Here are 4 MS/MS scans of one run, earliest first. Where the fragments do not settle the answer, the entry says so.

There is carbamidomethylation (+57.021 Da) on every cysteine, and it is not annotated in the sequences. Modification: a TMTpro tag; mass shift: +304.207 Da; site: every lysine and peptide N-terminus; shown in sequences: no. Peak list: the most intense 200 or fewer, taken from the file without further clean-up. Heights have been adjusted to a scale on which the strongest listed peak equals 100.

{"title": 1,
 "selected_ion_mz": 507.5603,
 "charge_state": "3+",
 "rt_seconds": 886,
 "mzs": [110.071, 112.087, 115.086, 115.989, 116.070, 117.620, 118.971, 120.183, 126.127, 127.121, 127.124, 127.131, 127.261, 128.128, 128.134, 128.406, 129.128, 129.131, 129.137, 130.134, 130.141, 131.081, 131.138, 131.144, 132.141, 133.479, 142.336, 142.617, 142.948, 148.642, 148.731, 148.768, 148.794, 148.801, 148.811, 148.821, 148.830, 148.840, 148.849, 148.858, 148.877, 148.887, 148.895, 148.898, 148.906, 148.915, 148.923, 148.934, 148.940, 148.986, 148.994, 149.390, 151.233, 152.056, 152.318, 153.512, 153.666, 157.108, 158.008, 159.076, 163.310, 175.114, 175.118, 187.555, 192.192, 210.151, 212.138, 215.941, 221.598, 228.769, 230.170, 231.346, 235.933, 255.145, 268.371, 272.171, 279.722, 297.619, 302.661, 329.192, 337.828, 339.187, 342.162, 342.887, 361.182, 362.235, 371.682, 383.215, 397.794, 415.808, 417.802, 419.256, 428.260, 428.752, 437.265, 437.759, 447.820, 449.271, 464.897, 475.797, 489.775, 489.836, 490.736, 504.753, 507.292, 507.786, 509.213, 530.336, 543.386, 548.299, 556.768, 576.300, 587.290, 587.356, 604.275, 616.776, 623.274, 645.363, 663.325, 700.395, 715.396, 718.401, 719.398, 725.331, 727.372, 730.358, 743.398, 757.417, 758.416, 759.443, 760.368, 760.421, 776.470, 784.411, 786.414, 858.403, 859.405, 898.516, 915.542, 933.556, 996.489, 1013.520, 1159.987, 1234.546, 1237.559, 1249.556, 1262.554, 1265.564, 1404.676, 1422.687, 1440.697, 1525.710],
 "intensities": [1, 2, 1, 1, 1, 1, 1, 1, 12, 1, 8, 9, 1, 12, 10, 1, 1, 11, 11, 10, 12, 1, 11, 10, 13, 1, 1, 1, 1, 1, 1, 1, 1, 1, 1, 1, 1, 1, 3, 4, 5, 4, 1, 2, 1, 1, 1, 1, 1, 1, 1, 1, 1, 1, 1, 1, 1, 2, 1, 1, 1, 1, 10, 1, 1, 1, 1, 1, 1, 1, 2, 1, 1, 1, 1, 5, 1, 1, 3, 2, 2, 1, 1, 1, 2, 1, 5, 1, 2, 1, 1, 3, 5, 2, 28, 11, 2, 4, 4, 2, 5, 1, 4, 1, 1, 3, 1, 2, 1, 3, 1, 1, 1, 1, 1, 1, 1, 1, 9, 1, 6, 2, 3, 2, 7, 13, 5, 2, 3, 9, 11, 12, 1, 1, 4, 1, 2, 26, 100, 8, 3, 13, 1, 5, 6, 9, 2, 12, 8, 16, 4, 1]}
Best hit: GGEDSS[Phospho]SRGER - 0.45; else GGEDS[Phospho]SSRGER - 0.35; else GGEDSSS[Phospho]RGER - 0.05
These differ only in where the modification sits.
Precursor neutral mass: 1519.659 Da
Identified fragments, taking the likeliest candidate: 112.087 [immonium R-NH3] | 126.127 [reporter] | 127.121 [reporter] | 127.124 [reporter] | 127.131 [reporter] | 128.128 [reporter] | 128.134 [reporter] | 129.128 [reporter] | 129.131 [reporter] | 129.137 [reporter] | 130.134 [reporter] | 130.141 [reporter] | 131.138 [reporter] | 131.144 [reporter] | 132.141 [reporter] | 157.108 [y1-H2O+] | 175.118 [y1+] | 302.661 [y5++] | 361.182 [y3+] | 362.235 [b1+] | 419.256 [b2+] | 548.299 [b3+] | 587.290 [y5-NH3+] | 663.325 [b4+] | 760.368 [y7-H3PO4+]

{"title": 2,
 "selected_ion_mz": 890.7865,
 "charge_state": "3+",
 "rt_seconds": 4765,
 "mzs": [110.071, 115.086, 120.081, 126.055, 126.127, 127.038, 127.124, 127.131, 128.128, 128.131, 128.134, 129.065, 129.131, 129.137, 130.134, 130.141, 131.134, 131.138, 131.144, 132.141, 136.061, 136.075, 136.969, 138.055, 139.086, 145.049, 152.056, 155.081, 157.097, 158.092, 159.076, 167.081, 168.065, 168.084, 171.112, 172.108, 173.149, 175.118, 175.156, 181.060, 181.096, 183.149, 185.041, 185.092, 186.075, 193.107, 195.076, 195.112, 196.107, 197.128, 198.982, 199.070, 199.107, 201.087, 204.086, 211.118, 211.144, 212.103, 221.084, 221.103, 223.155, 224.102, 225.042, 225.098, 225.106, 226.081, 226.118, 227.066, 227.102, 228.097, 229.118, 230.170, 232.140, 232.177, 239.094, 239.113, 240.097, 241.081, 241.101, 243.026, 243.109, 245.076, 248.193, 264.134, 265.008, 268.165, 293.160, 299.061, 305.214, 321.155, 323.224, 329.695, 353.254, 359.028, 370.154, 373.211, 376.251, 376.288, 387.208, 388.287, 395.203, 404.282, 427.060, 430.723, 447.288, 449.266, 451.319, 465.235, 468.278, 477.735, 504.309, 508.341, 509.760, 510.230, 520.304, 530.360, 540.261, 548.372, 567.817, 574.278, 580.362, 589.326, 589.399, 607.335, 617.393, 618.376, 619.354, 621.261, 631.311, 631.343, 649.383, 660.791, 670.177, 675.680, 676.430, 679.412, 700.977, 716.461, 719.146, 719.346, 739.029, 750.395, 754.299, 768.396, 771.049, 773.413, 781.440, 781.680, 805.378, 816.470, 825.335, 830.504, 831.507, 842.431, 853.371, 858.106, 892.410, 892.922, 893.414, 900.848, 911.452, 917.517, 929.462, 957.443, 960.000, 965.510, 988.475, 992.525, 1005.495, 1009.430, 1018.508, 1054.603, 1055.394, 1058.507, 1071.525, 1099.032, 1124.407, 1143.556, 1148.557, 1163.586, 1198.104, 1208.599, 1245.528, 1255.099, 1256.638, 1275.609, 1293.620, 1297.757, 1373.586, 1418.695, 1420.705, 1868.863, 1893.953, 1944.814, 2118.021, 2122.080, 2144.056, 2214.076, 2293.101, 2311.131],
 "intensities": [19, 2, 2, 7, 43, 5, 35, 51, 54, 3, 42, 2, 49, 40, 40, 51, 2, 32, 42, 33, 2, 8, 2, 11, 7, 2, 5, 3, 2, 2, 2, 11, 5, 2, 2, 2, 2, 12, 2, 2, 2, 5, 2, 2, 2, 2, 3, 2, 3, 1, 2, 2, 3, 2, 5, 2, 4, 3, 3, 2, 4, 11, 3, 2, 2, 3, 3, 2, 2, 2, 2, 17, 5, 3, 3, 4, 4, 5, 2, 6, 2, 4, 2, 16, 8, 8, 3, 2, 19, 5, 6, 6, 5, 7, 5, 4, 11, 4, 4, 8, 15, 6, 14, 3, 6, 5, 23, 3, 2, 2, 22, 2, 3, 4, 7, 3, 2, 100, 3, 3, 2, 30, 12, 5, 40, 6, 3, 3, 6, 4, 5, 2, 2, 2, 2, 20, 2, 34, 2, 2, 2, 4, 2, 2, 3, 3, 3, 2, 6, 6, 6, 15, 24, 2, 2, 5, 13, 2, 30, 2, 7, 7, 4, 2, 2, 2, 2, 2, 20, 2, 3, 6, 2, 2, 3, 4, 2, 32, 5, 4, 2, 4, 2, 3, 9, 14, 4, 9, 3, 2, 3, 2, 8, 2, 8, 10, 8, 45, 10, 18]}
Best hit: GSASPS[Phospho]SSAEQPLGITHMPK - 0.65; else GSAS[Phospho]PSSSAEQPLGITHMPK - 0.15; else GSASPSS[Phospho]SAEQPLGITHMPK - 0.15
These differ only in where the modification sits.
Precursor neutral mass: 2669.338 Da
Identified fragments, taking the likeliest candidate: 110.071 [immonium H] | 126.127 [reporter] | 127.124 [reporter] | 127.131 [reporter] | 128.128 [reporter] | 128.131 [reporter] | 128.134 [reporter] | 129.131 [reporter] | 129.137 [reporter] | 130.134 [reporter] | 130.141 [reporter] | 131.134 [reporter] | 131.138 [reporter] | 131.144 [reporter] | 132.141 [reporter] | 268.165 [int. PLG] | 305.214 [intact tag] | 370.154 [int. THM] | 449.266 [b2+] | 451.319 [y1+] | 520.304 [b3+] | 530.360 [y2-H2O+] | 548.372 [y2+] | 589.326 [b4-H2O+] | 607.335 [b4+] | 619.354 [int. PLGITH] | 649.383 [y9++] | 679.412 [y3+] | 773.413 [b6-H3PO4+] | 816.470 [y4+] | 853.371 [b6-H2O+] | 917.517 [y5+] | 1018.508 [b9-H3PO4+] | 1245.528 [b10+] | 1275.609 [b11-H3PO4+] | 1297.757 [y9+] | 1373.586 [b11+] | 1893.953 [b17-H3PO4+]

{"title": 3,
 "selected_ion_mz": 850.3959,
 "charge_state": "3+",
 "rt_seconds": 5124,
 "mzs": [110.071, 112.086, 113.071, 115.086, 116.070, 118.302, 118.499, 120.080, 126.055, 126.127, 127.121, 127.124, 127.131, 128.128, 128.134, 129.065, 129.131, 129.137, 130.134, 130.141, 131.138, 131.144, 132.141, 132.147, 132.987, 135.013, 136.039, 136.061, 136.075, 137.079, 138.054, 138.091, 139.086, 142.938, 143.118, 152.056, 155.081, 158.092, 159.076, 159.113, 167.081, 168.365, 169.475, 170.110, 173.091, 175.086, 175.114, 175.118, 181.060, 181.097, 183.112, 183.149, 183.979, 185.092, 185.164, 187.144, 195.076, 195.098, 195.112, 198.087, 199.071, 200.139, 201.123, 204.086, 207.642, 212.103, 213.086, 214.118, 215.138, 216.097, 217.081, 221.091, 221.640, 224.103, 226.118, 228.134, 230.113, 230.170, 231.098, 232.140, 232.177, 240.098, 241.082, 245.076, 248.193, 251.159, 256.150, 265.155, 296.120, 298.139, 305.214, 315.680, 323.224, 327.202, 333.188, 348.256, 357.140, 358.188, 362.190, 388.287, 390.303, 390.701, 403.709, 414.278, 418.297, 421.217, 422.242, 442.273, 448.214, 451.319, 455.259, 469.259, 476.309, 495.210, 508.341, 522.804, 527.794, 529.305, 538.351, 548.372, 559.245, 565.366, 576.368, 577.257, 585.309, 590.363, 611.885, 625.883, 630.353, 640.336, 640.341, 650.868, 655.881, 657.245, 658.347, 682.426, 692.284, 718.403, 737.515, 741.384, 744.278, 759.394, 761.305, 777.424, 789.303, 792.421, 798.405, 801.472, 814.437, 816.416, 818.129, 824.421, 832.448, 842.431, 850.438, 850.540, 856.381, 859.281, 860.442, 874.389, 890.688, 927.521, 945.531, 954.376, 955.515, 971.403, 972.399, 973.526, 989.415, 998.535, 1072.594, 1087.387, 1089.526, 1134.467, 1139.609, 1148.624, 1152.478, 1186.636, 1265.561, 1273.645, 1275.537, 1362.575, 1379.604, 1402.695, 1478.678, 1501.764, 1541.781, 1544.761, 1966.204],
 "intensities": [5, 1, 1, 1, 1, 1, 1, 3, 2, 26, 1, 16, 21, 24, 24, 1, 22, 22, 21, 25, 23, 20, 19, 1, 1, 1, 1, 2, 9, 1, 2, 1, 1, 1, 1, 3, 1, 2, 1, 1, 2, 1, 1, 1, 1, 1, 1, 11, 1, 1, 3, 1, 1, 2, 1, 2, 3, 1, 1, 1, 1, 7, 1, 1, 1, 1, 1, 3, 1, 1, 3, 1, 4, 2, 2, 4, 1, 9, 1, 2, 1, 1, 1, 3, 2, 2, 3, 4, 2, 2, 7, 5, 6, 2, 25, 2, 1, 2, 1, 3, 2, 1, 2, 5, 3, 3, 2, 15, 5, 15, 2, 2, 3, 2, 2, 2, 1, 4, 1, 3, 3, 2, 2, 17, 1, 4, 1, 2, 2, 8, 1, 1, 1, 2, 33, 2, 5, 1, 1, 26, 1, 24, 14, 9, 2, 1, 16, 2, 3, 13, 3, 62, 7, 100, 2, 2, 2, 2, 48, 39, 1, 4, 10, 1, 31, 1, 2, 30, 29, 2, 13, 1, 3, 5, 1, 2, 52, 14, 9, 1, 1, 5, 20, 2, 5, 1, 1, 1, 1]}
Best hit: HSETTLVNIYDLS[Phospho]DEDTGR - 0.99
Elemental formula: C98[13C]7H167N26[15N]2O43P
Theoretical neutral mass: 2548.1655 Da
Share of listed intensity explained: 75%
Precursor neutral mass: 2548.166 Da
Identified fragments: 110.071 [immonium H] | 112.086 [immonium R-NH3] | 126.127 [reporter] | 127.121 [reporter] | 127.124 [reporter] | 127.131 [reporter] | 128.128 [reporter] | 128.134 [reporter] | 129.131 [reporter] | 129.137 [reporter] | 130.134 [reporter] | 130.141 [reporter] | 131.138 [reporter] | 131.144 [reporter] | 132.141 [reporter] | 132.147 [reporter] | 136.075 [immonium Y] | 137.079 [immonium Y iso1] | 158.092 [y1-NH3+] | 159.076 [int. TG] | 175.118 [y1+] | 187.144 [int. TL-CO] | 199.071 [int. SE-H2O] | 200.139 [int. NI-CO] | 213.086 [int. ET-H2O] | 214.118 [int. VN] | 215.138 [int. TL] | 216.097 [y4-NH3++] | 217.081 [int. SE] | 221.640 [b1++] | 228.134 [int. NI] | 231.098 [int. ET] | 232.140 [y2+] | 245.076 [int. DE] | 256.150 [b2-H2O++] | 265.155 [b2++] | 305.214 [intact tag] | 327.202 [int. LVN] | 333.188 [y3+] | 414.278 [a1+] | 442.273 [b1+] | 448.214 [y4+] | 495.210 [y9-H3PO4++] | 527.794 [b7-H2O++] | 529.305 [b2+] | 559.245 [y5-H2O+] | 577.257 [y5+] | 585.309 [b8-NH3++] | 630.353 [a3+] | 640.336 [b3-H2O+] | 658.347 [b3+] | 692.284 [y6+] | 741.384 [b4-H2O+] | 759.394 [b4+] | 761.305 [y7-H3PO4+] | 832.448 [a5+] | 842.431 [b5-H2O+] | 859.281 [y7+] | 860.442 [b5+] | 874.389 [y8-H3PO4+] | 945.531 [a6+] | 955.515 [b6-H2O+] | 973.526 [b6+] | 989.415 [y9-H3PO4+] | 1072.594 [b7+] | 1087.387 [y9+] | 1152.478 [y10-H3PO4+] | 1186.636 [b8+] | 1265.561 [y11-H3PO4+] | 1379.604 [y12-H3PO4+] | 1478.678 [y13-H3PO4+]

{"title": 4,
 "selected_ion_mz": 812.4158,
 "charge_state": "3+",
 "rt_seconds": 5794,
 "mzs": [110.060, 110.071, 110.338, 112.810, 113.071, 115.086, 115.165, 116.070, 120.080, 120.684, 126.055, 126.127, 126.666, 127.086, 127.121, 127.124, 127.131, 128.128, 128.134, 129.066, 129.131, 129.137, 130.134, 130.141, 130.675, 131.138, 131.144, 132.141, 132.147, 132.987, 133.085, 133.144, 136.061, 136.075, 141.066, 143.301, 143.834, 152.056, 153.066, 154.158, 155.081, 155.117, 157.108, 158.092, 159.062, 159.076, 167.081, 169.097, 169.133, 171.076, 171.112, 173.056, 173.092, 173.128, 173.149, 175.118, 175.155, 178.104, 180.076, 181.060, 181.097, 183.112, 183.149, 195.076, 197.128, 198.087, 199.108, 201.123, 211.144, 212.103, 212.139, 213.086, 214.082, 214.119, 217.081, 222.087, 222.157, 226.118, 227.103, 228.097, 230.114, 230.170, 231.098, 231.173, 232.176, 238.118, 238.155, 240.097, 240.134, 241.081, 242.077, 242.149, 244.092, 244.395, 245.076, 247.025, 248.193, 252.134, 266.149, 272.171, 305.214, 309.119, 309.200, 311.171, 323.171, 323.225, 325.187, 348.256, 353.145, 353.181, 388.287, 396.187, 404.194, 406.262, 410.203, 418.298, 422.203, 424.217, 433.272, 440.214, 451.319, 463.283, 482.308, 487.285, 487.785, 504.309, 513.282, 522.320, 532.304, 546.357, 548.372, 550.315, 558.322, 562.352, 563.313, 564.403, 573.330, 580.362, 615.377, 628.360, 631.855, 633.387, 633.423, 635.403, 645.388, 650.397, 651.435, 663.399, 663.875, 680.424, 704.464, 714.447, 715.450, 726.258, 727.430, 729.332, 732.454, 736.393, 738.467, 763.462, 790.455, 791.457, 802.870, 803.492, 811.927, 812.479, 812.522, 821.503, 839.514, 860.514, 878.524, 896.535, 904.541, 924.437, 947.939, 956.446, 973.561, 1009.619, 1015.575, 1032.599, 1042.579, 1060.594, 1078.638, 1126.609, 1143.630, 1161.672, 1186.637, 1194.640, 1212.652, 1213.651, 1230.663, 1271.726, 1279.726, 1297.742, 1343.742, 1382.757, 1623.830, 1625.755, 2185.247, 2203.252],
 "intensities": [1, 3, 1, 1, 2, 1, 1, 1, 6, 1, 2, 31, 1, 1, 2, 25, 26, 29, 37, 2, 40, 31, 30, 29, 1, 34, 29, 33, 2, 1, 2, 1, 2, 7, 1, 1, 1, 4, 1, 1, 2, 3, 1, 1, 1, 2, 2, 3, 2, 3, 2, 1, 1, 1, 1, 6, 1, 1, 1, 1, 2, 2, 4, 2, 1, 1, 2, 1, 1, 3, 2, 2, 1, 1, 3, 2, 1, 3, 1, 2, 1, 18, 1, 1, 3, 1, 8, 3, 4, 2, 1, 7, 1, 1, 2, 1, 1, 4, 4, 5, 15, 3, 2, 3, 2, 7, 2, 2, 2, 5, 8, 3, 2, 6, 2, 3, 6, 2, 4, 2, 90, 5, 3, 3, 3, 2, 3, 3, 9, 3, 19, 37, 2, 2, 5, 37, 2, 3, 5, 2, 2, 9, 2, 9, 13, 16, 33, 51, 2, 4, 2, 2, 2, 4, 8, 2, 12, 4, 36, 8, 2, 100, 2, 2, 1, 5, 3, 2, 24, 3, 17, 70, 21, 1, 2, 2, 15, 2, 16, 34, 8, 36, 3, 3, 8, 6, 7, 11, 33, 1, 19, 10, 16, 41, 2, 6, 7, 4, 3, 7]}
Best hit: TGSLQLS[Phospho]STS[Phospho]IGTSSLK - 0.85; else TGSLQLS[Phospho]ST[Phospho]SIGTSSLK - 0.05
These differ only in where the modification sits.
Elemental formula: C85[13C]14H175N21[15N]4O40P2
Theoretical neutral mass: 2434.2254 Da
Share of listed intensity explained: 63%
Precursor neutral mass: 2434.226 Da
Identified fragments, taking the likeliest candidate: 126.127 [reporter] | 127.121 [reporter] | 127.124 [reporter] | 127.131 [reporter] | 128.128 [reporter] | 128.134 [reporter] | 129.131 [reporter] | 129.137 [reporter] | 130.134 [reporter] | 130.141 [reporter] | 131.138 [reporter] | 131.144 [reporter] | 132.141 [reporter] | 132.147 [reporter] | 133.144 [reporter] | 141.066 [int. GT-H2O] | 159.076 [int. GT] | 171.112 [int. IG] | 173.128 [int. SL-CO] | 183.112 [int. SL-H2O] | 201.123 [int. SL] | 242.149 [int. LQ] | 305.214 [intact tag] | 406.262 [b1+] | 451.319 [y1+] | 463.283 [b2+] | 522.320 [a3+] | 532.304 [b3-H2O+] | 550.315 [b3+] | 564.403 [y2+] | 633.423 [y3-H2O+] | 635.403 [a4+] | 645.388 [b4-H2O+] | 651.435 [y3+] | 663.399 [b4+] | 738.467 [y4+] | 763.462 [a5+] | 791.457 [b5+] | 821.503 [y5-H2O+] | 839.514 [y5+] | 878.524 [y6-H2O+] | 896.535 [y6+] | 904.541 [b6+] | 973.561 [b7-H3PO4+] | 1009.619 [y7+] | 1060.594 [b8-H3PO4+] | 1078.638 [y8-H3PO4+]

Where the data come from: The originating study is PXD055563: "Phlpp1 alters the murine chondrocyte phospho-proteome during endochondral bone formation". Species of origin: Mus musculus. The sample: material: chondrocytes; extract: phosphopeptide enriched (Fe-NTA); fraction: 11. Protein cleavage by trypsin. Mass spectrometer: Orbitrap Fusion Lumos.